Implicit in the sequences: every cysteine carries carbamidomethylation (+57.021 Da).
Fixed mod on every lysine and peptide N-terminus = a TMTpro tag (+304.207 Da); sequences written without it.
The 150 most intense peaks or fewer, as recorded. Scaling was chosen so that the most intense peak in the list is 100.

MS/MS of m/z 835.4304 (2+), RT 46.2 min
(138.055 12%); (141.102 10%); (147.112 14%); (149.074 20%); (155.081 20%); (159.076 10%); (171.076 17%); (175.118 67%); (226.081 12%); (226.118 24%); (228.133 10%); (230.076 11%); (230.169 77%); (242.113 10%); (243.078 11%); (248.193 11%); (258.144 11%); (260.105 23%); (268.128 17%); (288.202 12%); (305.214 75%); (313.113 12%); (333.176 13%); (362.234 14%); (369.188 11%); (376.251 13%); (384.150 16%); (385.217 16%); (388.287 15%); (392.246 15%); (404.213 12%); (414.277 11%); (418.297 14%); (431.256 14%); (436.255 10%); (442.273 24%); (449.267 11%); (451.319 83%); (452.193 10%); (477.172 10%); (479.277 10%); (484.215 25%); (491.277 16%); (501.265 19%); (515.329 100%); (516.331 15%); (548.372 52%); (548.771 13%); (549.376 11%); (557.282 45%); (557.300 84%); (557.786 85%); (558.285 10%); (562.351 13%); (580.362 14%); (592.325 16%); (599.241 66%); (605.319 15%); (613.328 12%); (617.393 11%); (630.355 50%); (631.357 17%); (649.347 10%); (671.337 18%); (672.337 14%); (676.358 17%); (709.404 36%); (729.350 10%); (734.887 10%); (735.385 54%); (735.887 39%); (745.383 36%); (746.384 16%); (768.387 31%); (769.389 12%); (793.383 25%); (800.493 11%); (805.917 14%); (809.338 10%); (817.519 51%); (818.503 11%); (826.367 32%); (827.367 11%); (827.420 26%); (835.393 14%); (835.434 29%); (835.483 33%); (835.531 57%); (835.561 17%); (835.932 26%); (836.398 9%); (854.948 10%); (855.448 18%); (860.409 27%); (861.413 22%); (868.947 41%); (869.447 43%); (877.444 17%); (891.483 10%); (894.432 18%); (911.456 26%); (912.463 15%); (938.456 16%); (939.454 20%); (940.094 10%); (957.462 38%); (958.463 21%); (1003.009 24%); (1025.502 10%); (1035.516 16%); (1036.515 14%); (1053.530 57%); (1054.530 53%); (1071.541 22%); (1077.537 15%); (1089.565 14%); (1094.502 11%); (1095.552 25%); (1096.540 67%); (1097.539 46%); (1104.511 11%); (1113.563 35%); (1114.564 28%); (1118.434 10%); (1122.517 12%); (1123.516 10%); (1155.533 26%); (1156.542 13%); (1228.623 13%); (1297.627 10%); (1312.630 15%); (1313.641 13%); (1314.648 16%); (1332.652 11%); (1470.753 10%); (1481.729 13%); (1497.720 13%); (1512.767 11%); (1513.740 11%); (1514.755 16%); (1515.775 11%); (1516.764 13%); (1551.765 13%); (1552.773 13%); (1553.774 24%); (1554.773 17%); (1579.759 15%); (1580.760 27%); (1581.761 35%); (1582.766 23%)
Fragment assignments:
| m/z | ion |
|---|---|
| 175.118 | y1 |
| 288.202 | y2 |
| 305.214 | cleaved tag |
| 369.188 | internal DPR |
| 385.217 | y3-NH3 |
| 414.277 | a1 |
| 442.273 | b1 |
| 484.215 | internal DPRD |
| 515.329 | y4 |
| 516.331 | y4 iso1 |
| 548.771 | y9-NH3++ |
| 557.282 | y9++ |
| 557.300 | b2 |
| 599.241 | internal PRDDD |
| 613.328 | y5-NH3 |
| 630.355 | y5 |
| 631.357 | y5 iso1 |
| 745.383 | y6 |
| 746.384 | y6 iso1 |
| 835.434 | parent++ |
| 860.409 | y7 |
| 861.413 | y7 iso1 |
| 1095.552 | y9-H2O |
| 1096.540 | y9-NH3 |
| 1097.539 | y9-NH3 iso1 |
| 1113.563 | y9 |
| 1114.564 | y9 iso1 |
| 1155.533 | b7 |
| 1156.542 | b7 iso1 |
Interpretation: HDPRDDDLNLR
How sure: almost certain, 99%
Modifications: only the fixed ones; Monoisotopic mass: 1668.8504 Da; Mass error: -2.5 ppm; Share of listed intensity explained: 30%; Bond coverage: 8 of 10; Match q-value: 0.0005; From protein: Collagen alpha-2(VI) chain (COL6A2, P12110); Location: 735-745; Taxon: Homo sapiens; Measured neutral mass: 1668.846 Da

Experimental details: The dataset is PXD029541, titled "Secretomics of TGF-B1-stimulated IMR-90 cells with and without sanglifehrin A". Source organism: Homo sapiens. Proteins were proteolysed with trypsin.